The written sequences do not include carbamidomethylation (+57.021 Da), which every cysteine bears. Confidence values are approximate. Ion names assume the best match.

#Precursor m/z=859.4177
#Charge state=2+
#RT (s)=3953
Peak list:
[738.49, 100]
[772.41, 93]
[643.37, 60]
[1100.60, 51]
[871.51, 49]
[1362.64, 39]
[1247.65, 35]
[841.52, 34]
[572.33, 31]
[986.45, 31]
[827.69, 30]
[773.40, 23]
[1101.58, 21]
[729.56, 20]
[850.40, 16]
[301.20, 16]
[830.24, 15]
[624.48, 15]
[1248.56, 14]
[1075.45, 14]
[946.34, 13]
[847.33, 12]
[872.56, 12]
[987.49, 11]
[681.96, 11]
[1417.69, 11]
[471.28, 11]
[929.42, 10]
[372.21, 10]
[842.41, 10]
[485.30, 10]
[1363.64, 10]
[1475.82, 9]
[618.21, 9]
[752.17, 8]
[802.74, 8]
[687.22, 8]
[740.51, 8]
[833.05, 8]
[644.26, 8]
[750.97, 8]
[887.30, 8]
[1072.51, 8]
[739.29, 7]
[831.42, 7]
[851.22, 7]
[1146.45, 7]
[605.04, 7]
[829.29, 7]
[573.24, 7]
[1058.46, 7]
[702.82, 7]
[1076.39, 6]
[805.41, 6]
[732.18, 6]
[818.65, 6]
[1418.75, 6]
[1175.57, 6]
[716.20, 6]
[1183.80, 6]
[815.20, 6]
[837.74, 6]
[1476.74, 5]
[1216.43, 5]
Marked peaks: y3+ = 301.20, y4+ = 372.21, y5+ = 485.30, y6+ = 572.33, y7+ = 643.37, y8+ = 772.41, y9+ = 871.51, y10+ = 986.45, y11+ = 1100.60, y12+ = 1247.65, y12++ = 624.48, y13+ = 1362.64, y13++ = 681.96, y14+ = 1475.82, y14++ = 738.49, b4+ = 471.28, b5+ = 618.21, b6+ = 732.18, b7+ = 847.33, b8+ = 946.34, b9+ = 1075.45, b10+ = 1146.45, b13+ = 1417.69, y14-H2O++ = 729.56, b7-H2O+ = 829.29, b7-NH3+ = 830.24, b8-NH3+ = 929.42, b9-NH3+ = 1058.46, b11-NH3+ = 1216.43, precursor-H2O++ = 850.40, y6+ 13C = 573.24, y7+ 13C = 644.26, y8+ 13C = 773.40, b7-NH3+ 13C = 831.42, y9+ 13C = 872.56, y10+ 13C = 987.49, b9+ 13C = 1076.39, y11+ 13C = 1101.58, y12+ 13C = 1248.56, y13+ 13C = 1363.64, b13+ 13C = 1418.75, y14+ 13C = 1476.74
Proposed sequence: LELDM[+15.9949]NDVEASLAGPK
Conf.: 0.99
Close rivals: nothing close
Elemental formula: C72H120N18O28S; Explained intensity: 81%; Cleavages seen: 12 of 15; Protein match: Aconitate hydratase A (acnA, P25516); Location: 363-378; Organism: Escherichia coli; Observed mass: 1716.821 Da; Specificity: one end was not made by the enzyme; Residues the ladder does not order: L1-E2, G14-K16

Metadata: Species sampled: Escherichia coli. Recorded for this sample: method: C18 nanoLC, Orbitrap Fusion Lumos, positive mode, DDA CID. The protease here was trypsin. Precursor fragmentation: CID. Expect fragment mass errors of up to 0.5 m/z.